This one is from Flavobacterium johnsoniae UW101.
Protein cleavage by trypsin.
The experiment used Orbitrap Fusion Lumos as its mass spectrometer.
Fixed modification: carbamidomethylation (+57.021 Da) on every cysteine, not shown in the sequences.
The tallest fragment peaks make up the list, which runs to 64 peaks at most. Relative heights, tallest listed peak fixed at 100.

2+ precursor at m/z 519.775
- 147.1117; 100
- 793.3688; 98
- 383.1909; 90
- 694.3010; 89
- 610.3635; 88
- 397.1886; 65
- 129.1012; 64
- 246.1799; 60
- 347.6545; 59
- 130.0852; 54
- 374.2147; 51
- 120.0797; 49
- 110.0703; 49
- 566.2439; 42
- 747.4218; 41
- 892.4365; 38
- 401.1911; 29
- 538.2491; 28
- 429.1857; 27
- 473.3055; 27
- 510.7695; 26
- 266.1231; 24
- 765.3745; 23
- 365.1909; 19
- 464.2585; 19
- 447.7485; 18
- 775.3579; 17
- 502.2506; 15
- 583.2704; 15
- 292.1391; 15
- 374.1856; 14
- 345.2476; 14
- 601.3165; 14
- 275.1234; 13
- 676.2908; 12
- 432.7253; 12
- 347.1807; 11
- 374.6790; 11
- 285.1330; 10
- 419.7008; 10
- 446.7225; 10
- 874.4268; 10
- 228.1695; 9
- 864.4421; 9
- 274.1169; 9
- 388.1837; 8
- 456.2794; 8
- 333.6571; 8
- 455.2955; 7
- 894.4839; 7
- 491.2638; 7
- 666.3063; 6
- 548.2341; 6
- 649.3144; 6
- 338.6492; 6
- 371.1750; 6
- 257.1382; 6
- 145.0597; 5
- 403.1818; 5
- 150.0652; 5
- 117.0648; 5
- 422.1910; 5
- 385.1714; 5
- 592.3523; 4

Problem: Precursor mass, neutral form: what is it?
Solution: It is 1037.535 Da, since (m/z − 1.00728) × 2 gives that value.

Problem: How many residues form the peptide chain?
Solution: The peptide has 9 residues.

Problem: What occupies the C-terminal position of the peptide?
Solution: K, that is, lysine.

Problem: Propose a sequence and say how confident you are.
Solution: GSFHHQVVK
Chance of being right: 0.99
Alternatives: none

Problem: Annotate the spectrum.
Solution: 147.11 [y1], 246.18 [y2], 345.25 [y3], 473.31 [y4], 610.36 [y5], 747.42 [y6], 374.21 [y6++], 894.48 [y7], 447.75 [y7++], 491.26 [y8++], 145.06 [b2], 429.19 [b4], 566.24 [b5], 694.30 [b6], 347.65 [b6++], 793.37 [b7], 397.19 [b7++], 892.44 [b8], 446.72 [b8++], 129.10 [y1-H2O], 130.09 [y1-NH3], 228.17 [y2-H2O], 455.30 [y4-H2O], 456.28 [y4-NH3], 274.12 [b3-H2O], 548.23 [b5-H2O], 676.29 [b6-H2O], 338.65 [b6-H2O++], 775.36 [b7-H2O], 388.18 [b7-H2O++], 874.43 [b8-H2O], 117.06 [a2], 401.19 [a4], 538.25 [a5], 666.31 [a6], 765.37 [a7], 864.44 [a8], 510.77 [prec-H2O++], 257.14 [internal FH-CO], 266.12 [internal HQ], 275.12 [internal HH], 285.13 [internal FH], 365.19 [internal HQV], 403.18 [internal HHQ], 422.19 [internal FHH], 464.26 [internal HQVV], 502.25 [internal HHQV], 110.07 [imm H], 120.08 [imm F]

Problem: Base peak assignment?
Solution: What appears at m/z 147.1117 is y1, namely the last residue (K), charge 1+.

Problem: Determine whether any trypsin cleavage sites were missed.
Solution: Zero missed sites.

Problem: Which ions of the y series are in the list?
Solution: y1, y2, y3, y4, y5, y6, y7 and y8.

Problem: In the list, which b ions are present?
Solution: b2, b4, b5, b6, b7 and b8.